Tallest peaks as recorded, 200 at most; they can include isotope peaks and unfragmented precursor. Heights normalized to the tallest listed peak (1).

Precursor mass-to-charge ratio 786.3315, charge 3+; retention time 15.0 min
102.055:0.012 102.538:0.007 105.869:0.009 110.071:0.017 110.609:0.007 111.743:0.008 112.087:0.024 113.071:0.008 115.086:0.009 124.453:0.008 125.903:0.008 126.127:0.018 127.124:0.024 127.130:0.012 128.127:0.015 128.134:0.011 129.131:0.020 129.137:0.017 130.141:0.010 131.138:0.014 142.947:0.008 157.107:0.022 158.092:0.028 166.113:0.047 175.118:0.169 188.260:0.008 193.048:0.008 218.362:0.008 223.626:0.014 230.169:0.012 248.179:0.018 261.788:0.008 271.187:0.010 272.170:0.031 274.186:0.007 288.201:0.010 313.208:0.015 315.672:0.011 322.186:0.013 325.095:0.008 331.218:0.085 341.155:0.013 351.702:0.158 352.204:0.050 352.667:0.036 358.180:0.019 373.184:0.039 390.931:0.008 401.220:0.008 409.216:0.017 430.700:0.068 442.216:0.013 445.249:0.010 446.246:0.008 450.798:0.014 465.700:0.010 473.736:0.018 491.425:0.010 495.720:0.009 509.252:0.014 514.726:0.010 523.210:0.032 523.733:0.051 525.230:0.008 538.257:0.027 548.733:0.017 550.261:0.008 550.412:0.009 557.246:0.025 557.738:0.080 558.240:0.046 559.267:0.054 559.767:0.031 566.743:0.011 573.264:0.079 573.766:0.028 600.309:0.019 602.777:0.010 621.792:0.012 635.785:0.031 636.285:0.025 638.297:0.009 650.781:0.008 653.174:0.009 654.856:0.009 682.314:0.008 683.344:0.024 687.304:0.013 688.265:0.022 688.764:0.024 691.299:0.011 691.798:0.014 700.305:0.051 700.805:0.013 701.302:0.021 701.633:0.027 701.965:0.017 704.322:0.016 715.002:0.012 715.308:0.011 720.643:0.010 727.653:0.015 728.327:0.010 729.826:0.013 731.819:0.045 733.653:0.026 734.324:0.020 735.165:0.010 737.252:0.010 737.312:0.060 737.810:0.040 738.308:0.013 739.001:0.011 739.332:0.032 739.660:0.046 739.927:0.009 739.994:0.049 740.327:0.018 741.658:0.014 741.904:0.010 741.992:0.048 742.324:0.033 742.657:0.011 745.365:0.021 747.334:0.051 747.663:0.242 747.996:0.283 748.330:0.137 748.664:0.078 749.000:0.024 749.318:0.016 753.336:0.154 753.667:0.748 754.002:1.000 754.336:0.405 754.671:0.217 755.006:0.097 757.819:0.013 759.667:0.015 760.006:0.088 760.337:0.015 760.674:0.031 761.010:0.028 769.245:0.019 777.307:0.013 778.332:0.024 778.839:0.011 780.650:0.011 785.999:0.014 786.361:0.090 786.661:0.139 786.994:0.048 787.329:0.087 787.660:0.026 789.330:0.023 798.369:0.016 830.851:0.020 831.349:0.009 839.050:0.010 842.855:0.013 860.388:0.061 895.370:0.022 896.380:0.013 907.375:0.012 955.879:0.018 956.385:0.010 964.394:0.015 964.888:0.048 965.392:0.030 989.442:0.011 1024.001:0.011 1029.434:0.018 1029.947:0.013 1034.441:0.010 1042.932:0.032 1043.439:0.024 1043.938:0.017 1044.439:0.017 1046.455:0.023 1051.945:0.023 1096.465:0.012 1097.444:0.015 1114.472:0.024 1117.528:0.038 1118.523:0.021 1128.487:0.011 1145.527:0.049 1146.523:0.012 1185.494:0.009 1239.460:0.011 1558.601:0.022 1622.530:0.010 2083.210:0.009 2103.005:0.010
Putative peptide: (tmt)-ERDDDEGVPS(ph)EN(deam)EEDRR (good)
Modifications: a TMT 6/10/11-plex tag on the N-terminus, phosphorylation on S10 and deamidation on N12; Theoretical neutral mass: 2355.9655 Da; Matched intensity: 53%; Protein match: A-kinase anchor protein 13 isoform X1 (akap13, A0A8M3AWE0); Position in protein: 2085-2101; Taxon: Danio rerio; Neutral mass: 2355.973 Da
Assigned peaks:
175.12 → y1
331.22 → y2
166.11 → y2(2+)
446.25 → y3
223.63 → y3(2+)
704.32 → y5
352.67 → y5(2+)
315.67 → b3(2+)
745.37 → b4
373.18 → b4(2+)
860.39 → b5
430.70 → b5(2+)
989.44 → b6
1046.46 → b7
523.73 → b7(2+)
1145.53 → b8
573.26 → b8(2+)
621.79 → b9(2+)
157.11 → y1-18
158.09 → y1-17
313.21 → y2-18
687.30 → y5-17
465.70 → y7-18(2+)
1114.47 → y9-98
557.74 → y9-98(2+)
635.79 → y11-98(2+)
700.31 → y12-98(2+)
757.82 → y13-98(2+)
1029.43 → b7-17
514.73 → b7-18(2+)
1128.49 → b8-17
778.33 → b12-98(2+)
842.86 → b13-98(2+)
907.38 → b14-98(2+)
964.89 → b15-98(2+)
1042.93 → b16-98(2+)
1117.53 → a8
753.67 → prec-98(3+)
780.65 → prec-17(3+)
102.06 → Imm-E
112.09 → Imm-R-17
230.17 → whole tag
126.13 → reporter
127.12 → reporter
127.13 → reporter
128.13 → reporter
128.13 → reporter
129.13 → reporter
129.14 → reporter
130.14 → reporter
131.14 → reporter
558.24 → y9-98(2+)+i
573.77 → b8(2+)+i
636.29 → y11-98(2+)+i
700.81 → y12-98(2+)+i
701.30 → y12-98(2+)+2i
754.00 → prec-98(3+)+i
754.34 → prec-98(3+)+2i
754.67 → prec-98(3+)+3i
778.84 → b12-98(2+)+i
965.39 → b15-98(2+)+i
1043.44 → b16-98(2+)+i
1043.94 → b16-98(2+)+2i
1044.44 → b16-98(2+)+3i
1118.52 → a8+i
1146.52 → b8+i

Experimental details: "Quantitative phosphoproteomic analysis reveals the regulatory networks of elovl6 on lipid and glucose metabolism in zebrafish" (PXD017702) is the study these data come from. The specimen is from Danio rerio. The sample: material: liver; extract: IMAC phosphopeptide enrichment; tmt mix: wild type and elovl6 knockout livers. Digestion enzyme: trypsin. Peptides were fragmented with HCD and the spectra were recorded on Q Exactive Plus.